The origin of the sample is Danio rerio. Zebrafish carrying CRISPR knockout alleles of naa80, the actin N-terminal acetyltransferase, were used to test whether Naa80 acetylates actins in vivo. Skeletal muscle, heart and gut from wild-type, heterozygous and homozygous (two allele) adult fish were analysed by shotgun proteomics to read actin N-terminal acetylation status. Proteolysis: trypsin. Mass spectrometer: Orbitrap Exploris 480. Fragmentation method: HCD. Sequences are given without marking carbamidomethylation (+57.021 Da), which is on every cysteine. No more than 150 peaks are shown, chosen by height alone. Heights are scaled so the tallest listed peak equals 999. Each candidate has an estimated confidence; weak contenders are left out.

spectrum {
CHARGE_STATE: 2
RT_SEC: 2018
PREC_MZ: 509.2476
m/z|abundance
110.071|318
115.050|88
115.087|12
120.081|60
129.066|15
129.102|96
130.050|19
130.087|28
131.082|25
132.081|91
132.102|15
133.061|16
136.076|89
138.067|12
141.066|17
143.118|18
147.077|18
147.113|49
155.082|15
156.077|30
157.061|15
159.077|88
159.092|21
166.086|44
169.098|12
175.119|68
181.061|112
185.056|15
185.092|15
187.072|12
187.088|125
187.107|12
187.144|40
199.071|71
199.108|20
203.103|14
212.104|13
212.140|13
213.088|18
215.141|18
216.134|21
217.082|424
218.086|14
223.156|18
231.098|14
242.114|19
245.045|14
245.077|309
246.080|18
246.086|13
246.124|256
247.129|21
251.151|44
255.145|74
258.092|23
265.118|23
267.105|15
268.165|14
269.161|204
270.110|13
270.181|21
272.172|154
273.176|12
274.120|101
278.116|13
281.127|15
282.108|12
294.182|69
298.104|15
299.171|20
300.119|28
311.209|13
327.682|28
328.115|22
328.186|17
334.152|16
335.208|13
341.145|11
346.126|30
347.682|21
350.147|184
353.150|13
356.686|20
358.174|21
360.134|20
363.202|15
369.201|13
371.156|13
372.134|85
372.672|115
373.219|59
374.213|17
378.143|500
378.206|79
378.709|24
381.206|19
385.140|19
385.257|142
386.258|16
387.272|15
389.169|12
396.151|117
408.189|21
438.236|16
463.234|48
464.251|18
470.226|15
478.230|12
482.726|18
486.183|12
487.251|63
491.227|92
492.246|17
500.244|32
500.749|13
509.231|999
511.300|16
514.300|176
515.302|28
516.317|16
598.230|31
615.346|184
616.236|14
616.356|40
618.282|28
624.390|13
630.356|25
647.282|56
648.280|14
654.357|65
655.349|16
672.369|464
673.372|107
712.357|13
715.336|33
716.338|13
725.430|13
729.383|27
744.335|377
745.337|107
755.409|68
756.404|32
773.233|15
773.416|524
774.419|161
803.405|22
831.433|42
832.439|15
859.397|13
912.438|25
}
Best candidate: DETGTELPR
Confidence in the match: 99%
Close rivals: none in contention
Mods: none
Elemental formula: C41H68N12O18
Calculated mass: 1016.4775 Da
Mass error: +3.1 ppm
Organism: Danio rerio
Peptide ends: one end was not made by the enzyme
Fragment annotation: 773.416: y7, 672.369: y6, 217.082: a2, 245.077: b2, 615.346: y5, 514.300: y4, 774.419: y7 iso1, 272.172: y2, 385.257: y3, 673.372: y6 iso1, 378.206: y7-H2O^2, 255.145: y2-NH3, 175.119: y1, 755.409: y7-H2O, 654.357: y6-H2O, 500.244: precursor-H2O^2, 346.126: b3, 515.302: y4 iso1, 327.682: y6-H2O^2, 378.709: y7-H2O^2 iso1, 328.115: b3-H2O, 299.171: y5-H2O^2, 385.140: b4-H2O, 246.080: b2 iso1, 328.186: y6-H2O^2 iso1, 655.349: y6-NH3, 386.258: y3 iso1, 218.086: a2 iso1, 500.749: precursor-H2O^2 iso1, 486.183: b5-H2O, 273.176: y2 iso1, 389.169: int ETGT